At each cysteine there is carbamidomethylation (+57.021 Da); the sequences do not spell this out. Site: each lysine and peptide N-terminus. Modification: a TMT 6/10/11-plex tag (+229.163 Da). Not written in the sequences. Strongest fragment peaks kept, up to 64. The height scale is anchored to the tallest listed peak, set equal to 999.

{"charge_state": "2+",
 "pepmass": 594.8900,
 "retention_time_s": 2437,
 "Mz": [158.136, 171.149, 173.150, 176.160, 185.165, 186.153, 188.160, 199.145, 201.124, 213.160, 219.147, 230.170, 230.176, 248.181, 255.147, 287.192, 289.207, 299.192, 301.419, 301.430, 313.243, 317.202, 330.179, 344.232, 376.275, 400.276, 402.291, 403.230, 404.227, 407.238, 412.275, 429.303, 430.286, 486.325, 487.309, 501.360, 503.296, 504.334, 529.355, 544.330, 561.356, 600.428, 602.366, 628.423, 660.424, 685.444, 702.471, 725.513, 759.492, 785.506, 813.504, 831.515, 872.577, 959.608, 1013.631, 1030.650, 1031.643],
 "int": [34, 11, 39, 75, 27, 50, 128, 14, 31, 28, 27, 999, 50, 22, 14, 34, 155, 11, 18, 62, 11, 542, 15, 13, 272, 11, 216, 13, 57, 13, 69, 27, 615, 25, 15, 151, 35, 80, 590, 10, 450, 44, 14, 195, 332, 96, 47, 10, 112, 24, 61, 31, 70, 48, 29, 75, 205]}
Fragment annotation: y1 376.275; y2 504.334; y3 561.356; y4 660.424; y5 759.492; y6 872.577; b1 317.202; b2 430.286; b3 529.355; b4 628.423; b5 685.444; b6 813.504; y2-H2O 486.325; y2-NH3 487.309; y3-NH3 544.330; b2-H2O 412.275; a1 289.207; a2 402.291; a3 501.360; a4 600.428; a6 785.506; internal VV-CO 171.149; internal LV-CO 185.165; internal VV 199.145; internal LV 213.160; tag ion 230.170
ID: SLVVGQK 0.99
PTMs: only the fixed ones; Calculated mass: 1187.7644 Da; Mass error: +0.9 ppm; Share of listed intensity explained: 81%; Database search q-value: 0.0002; Protein: Protein-glutamine gamma-glutamyltransferase 2 (Tgm2, P21981); Residues: 419-425; Neutral mass: 1187.765 Da; Stretches of unproven order: none

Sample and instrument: The sample material stems from Mus musculus. Conditions of this sample: run type: fraction series; material: hippocampus; time: 12 months of age; extract: RIPA-insoluble fraction (8 M urea, 2% SDS); tmt mix: wild type and N40K transgenic; fraction: 25. Proteolytic enzyme: trypsin. MS/MS on Q Exactive HF, fragmentation by HCD.